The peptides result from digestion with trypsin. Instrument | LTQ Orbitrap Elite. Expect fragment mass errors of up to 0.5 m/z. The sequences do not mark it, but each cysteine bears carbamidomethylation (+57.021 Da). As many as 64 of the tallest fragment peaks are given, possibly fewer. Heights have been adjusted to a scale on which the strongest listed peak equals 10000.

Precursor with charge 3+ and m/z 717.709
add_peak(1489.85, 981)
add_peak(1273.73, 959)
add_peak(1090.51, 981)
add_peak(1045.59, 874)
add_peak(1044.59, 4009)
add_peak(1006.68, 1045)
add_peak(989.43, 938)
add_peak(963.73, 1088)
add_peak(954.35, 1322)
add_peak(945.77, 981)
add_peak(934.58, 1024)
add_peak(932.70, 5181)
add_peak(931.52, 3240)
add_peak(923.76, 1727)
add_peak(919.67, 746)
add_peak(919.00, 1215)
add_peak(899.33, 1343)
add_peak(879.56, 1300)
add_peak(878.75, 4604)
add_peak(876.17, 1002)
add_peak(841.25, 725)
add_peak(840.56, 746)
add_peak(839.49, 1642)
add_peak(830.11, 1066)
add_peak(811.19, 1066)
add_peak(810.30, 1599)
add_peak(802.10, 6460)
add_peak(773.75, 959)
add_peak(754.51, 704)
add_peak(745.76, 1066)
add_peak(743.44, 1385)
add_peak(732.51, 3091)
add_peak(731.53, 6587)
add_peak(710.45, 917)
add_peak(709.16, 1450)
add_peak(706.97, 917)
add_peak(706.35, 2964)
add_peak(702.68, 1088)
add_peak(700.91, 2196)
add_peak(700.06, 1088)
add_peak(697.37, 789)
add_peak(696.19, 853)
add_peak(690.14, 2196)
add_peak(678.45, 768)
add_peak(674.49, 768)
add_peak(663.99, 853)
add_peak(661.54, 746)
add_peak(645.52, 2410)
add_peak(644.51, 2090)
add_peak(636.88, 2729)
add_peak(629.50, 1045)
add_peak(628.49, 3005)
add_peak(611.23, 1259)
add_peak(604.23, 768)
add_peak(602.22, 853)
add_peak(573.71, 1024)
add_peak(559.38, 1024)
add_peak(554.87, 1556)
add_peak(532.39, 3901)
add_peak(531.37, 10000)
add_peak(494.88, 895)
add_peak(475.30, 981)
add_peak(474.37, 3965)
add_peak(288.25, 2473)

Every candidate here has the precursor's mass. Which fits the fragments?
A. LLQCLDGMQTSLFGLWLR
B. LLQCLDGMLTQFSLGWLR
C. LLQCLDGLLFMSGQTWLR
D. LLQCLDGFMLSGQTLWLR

Answer: B

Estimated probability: 0.99
What each peak is: 531.37 y4, 731.53 y6, 802.10 b14-H2O++, 932.70 b16++, 878.75 y7, 1044.59 b9, 474.37 y3, 532.39 y4 13C, 931.52 b8, 732.51 y6 13C, 628.49 b5 or b11-H2O++, 288.25 y2, 644.51 y5, 923.76 b16-H2O++, 839.49 b15++, 743.44 b6, 899.33 y15++, 879.56 y7 13C, 611.23 y10++, 1006.68 y8, 573.71 b10++, 475.30 y3 13C, 1273.73 b11, 989.43 b17++, 1045.59 b9 13C, 754.51 b13++